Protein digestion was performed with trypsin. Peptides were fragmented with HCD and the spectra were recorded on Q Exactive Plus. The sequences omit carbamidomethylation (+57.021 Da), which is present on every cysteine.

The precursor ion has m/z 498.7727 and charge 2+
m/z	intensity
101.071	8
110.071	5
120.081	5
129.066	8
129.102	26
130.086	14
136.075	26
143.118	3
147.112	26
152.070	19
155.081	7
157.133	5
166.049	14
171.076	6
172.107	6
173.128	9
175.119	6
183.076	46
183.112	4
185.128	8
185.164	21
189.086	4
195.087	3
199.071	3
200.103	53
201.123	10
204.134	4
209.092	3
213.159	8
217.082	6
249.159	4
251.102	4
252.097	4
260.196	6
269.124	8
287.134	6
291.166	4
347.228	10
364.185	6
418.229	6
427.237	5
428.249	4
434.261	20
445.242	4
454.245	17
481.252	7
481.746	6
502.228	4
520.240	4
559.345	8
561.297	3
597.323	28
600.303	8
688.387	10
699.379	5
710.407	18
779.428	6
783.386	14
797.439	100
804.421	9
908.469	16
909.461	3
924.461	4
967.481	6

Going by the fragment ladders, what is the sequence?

Neutral precursor mass: 995.531 Da, from m/z 498.7727 at charge 2+.

y ladder (C-terminus first), start = water + proton (19.018):
y1 147.112: +128.094 = K
y2 260.196: +113.084 = L/I
y3 347.228: +87.032 = S
y4 434.261: +87.033 = S
y5 597.323: +163.062 = Y
y6 710.407: +113.084 = L/I
y7 797.439: +87.032 = S
Subtract the last y ion from the whole peptide (MH+): 199.10 = a gap (could be A + Q, in either order)

Series: b; read from: N-terminus; start: a proton (1.007):
b2 200.103: +199.096 = a gap (could be A + Q, in either order)
b3 287.134: +87.031 = S

That gives (199.096 Da)SLYSSLK; these steps do not settle the rest. Any L could be I.

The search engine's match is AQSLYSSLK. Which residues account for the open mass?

Gap 199.096 -> AQ (199.096)
Whole peptide: calculated 995.529 Da, measured 995.531.

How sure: high, 99%
Peak assignments:
101.071	Q immonium
129.102	y1-H2O
130.086	y1-NH3
136.075	Y immonium
147.112	y1
172.107	a2
173.128	internal SL-CO
183.076	b2-NH3
183.112	internal SL-H2O
200.103	b2
201.123	internal SL
251.102	internal YS
260.196	y2
269.124	b3-H2O
287.134	b3
347.228	y3
364.185	internal SLY
434.261	y4
454.245	y8-H2O++
597.323	y5
710.407	y6
779.428	y7-H2O
797.439	y7
908.469	y8-NH3